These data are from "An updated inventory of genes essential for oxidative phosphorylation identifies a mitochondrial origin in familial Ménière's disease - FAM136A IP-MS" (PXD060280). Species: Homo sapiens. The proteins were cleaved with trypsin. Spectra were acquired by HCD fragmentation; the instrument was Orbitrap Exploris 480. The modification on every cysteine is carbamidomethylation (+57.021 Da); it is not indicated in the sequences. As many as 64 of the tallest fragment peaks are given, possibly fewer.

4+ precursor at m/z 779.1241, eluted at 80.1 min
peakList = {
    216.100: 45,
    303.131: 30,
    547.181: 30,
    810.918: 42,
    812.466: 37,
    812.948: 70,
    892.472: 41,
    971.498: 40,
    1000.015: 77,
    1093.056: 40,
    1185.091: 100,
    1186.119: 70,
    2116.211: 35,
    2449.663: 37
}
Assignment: SQSCGPQPSWGASCPELRPHVEPRPLPS
Probability: 90%
Runners-up: none
Modified residues: only the fixed ones
Formula: C133H205N41O42S2
Calculated monoisotopic mass: 3112.4607 Da
Explained intensity: 59%
Bonds covered: 8 of 27
Cleavage: one end was not made by the enzyme
Peak annotations:
m/z 216.100: b2
m/z 303.131: b3
m/z 812.466: y14^2
m/z 892.472: y15^2
m/z 971.498: y17^2
m/z 1000.015: y18^2
m/z 1093.056: y19^2
m/z 1185.091: y21^2